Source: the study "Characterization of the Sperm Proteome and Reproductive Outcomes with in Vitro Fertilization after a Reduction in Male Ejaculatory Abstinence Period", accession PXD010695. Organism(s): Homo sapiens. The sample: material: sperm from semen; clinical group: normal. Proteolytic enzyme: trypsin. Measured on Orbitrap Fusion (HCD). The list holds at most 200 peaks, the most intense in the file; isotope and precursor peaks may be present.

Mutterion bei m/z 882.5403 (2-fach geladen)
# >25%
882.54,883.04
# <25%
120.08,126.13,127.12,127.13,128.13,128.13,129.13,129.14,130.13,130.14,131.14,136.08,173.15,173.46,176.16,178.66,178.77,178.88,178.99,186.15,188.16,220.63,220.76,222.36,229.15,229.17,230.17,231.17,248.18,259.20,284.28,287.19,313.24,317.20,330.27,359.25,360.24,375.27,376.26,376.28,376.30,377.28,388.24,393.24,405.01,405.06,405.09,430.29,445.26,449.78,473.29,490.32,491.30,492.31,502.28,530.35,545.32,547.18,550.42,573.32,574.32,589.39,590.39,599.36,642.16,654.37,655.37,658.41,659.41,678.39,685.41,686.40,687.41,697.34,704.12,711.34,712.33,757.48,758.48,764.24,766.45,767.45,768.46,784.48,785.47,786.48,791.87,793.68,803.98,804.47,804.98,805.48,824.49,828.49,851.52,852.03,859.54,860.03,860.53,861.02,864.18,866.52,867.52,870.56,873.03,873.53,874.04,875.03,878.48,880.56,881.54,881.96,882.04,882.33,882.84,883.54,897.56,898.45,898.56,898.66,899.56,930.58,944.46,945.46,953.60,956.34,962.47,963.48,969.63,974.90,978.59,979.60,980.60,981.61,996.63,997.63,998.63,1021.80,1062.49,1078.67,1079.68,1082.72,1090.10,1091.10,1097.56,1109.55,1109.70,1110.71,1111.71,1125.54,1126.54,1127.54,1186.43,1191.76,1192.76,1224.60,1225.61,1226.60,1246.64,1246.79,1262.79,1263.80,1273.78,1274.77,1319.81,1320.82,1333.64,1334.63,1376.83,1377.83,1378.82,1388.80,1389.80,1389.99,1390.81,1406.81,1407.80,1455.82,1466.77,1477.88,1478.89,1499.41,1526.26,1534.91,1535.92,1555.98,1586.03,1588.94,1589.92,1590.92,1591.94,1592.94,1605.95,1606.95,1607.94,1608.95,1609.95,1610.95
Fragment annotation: 882.54: p^2, 883.04: p^2 isotope, 376.28: y1, 785.47: b7, 898.56: b8, 230.17: tag ion, 997.63: b9, 686.40: b6, 128.13: tag reporter, 767.45: y4, 126.13: tag reporter, 1388.80: b12, 127.12: tag reporter, 979.60: y6, 1110.71: b10, 573.32: b5, 654.37: y3, 129.13: tag reporter, 883.54: p^2 2nd isotope, 129.14: tag reporter, 131.14: tag reporter, 866.52: y5, 127.13: tag reporter, 1389.80: b12 isotope, 128.13: tag reporter, 998.63: b9 isotope, 1078.67: y7, 899.56: b8 isotope, 786.48: b7 isotope, 130.14: tag reporter, 873.53: p-H2O^2, 491.30: y2, 1111.71: b10 isotope, 874.04: p-H2O^2 isotope, 130.13: tag reporter, 980.60: y6 isotope, 768.46: y4 isotope, 1191.76: y8, 377.28: y1 isotope, 867.52: y5 isotope, 687.41: b6 isotope, 287.19: b1, 1079.68: y7 isotope, 502.28: b4, 1376.83: y11, 545.32: a5, 388.24: b2, 1273.78: b11, 658.41: a6, 757.48: a7, 655.37: y3 isotope, 360.24: a2, 574.32: b5 isotope, 1192.76: y8 isotope, 1478.89: y12 isotope, 1274.77: b11 isotope, 445.26: b3, 136.08: imm Y, 1477.88: y12, 1319.81: y10, 1377.83: y11 isotope, 870.56: a8, 231.17: tag ion isotope, 1320.82: y10 isotope, 492.31: y2 isotope, 1262.79: y9, 259.20: a1, 969.63: a9, 659.41: a6 isotope, 1263.80: y9 isotope, 359.25: y1-NH3, 1082.72: a10, 758.48: a7 isotope, 981.61: y6 2nd isotope, 473.29: y2-H2O, 1390.81: b12 2nd isotope
Interpretation: [TMT6plex]-GTGGALVLVLYDK[TMT6plex]
Assignment confidence: very strong, 99%
PTMs: a TMT 6/10/11-plex tag on the N-terminus and a TMT 6/10/11-plex tag on K13
Monoisotopic mass: 1763.0599 Da
Cleavages seen: 12 of 12
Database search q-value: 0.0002
Organism: Homo sapiens
Order not fixed by the main ion series: none